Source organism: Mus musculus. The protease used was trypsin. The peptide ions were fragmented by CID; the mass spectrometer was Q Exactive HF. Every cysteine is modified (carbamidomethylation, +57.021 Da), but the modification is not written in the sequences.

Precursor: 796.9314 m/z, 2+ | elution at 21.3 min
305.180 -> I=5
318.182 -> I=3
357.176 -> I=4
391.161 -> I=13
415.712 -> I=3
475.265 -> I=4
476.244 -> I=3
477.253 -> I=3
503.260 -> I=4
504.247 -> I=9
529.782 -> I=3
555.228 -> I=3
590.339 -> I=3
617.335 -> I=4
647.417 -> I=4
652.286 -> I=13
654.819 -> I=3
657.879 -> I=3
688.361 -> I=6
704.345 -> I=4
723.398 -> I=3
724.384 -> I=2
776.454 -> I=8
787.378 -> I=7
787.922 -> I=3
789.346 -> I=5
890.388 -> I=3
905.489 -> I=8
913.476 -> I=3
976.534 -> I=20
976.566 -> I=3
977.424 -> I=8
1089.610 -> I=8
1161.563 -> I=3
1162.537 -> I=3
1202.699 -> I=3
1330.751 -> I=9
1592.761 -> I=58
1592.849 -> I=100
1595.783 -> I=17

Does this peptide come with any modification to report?
No modifications to list.

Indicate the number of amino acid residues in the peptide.
14 residues in total.

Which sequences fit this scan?
  FDQLLAEEKTISAK: near certain

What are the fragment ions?
305.180 is y3, 647.417 is y6, 776.454 is y7, 905.489 is y8, 976.534 is y9, 1089.610 is y10, 1202.699 is y11, 1330.751 is y12, 723.398 is y13++, 391.161 is b3, 504.247 is b4, 617.335 is b5, 688.361 is b6, 787.922 is precursor-H2O++, 1592.849 is precursor, 357.176 is int. DQL

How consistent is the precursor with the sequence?
The error is +1.6 ppm, given a calculated m/z of 796.9301.

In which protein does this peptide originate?
Myosin-9 (Myh9, Q8VDD5), residues 1446 to 1459.

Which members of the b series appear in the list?
b3, b4, b5 and b6.

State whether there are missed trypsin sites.
Yes, 1: after K9.